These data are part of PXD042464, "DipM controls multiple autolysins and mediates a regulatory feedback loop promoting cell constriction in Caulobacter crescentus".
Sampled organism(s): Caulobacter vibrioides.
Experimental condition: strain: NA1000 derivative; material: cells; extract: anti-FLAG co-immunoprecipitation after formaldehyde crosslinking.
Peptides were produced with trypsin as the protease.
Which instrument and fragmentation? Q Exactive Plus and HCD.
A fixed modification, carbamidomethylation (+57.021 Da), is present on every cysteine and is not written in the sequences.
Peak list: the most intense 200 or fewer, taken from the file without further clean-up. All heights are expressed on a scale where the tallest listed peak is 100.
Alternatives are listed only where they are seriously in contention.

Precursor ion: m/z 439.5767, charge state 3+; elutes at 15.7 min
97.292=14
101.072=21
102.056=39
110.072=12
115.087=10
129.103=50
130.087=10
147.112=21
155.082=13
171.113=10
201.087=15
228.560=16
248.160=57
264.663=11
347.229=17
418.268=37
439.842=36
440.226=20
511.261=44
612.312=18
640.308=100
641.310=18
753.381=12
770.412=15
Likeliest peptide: EATRAEIQAVTK
Reliability: 0.90
Mods: none
Precursor error: -1.0 ppm
Intensity explained: 73%
Backbone bonds with an ion: 5 of 11
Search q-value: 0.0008
Source protein: YdcF-like family protein (CCNA_02301, A0A0H3C9H1)
Species: Caulobacter vibrioides
Labelled peaks: imm(Q) at 101.072, a1 at 102.056, y1-H2O at 129.103, y1-NH3 at 130.087, y1 at 147.112, internal-AV at 171.113, b2 at 201.087, y2 at 248.160, y5-H2O 2+ at 264.663, y3 at 347.229, y4 at 418.268, b5-H2O at 511.261, b6-H2O at 640.308, b6-H2O isotope at 641.310